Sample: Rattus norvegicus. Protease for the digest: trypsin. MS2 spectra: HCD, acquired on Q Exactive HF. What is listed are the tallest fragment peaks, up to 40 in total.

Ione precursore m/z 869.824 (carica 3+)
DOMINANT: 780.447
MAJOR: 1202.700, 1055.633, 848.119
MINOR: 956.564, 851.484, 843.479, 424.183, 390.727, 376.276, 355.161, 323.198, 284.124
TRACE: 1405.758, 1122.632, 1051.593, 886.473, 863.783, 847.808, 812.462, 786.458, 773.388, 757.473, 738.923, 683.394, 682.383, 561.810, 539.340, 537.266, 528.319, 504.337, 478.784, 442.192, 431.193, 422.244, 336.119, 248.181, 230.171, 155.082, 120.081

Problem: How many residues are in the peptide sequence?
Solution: Length: 21 residues.

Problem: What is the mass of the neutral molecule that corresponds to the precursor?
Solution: 2606.450 Da = 3 × (m/z − 1.00728).

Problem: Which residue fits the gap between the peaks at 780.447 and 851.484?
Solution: That is a gap of 71.037, so it matches alanine (A) (residue mass 71.037).

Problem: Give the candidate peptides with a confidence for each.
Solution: (+229.16)-ISNLEGLVFPGEASLAPGSYK(+229.16)
Match probability: 99%

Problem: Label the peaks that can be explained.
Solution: 120.081 Imm-F, 155.082 internal-PG, 230.171 tag ion, 284.124 internal-PGE, 355.161 internal-PGEA, 376.276 y1+, 390.727 y5++, 431.193 internal-FPGE, 442.192 internal-PGEAS, 539.340 y2+, 683.394 y4+, 780.447 y5+, 786.458 b5+, 843.479 b6+, 851.484 y6+, 956.564 b7+, 1051.593 y8+, 1055.633 b8+, 1122.632 y9+, 1202.700 b9+, 1405.758 y12+

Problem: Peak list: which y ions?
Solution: y1, y2, y4, y5, y6, y8, y9 and y12.

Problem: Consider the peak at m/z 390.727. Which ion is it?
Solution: The peak at m/z 390.727 comes from y5++, that is, the last 5 residues (PGSYK), charge 2+.

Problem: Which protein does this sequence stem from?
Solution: Unk zinc finger (Unk, D3ZV40), residues 481 to 501; it is shared, with other genes numbering 1.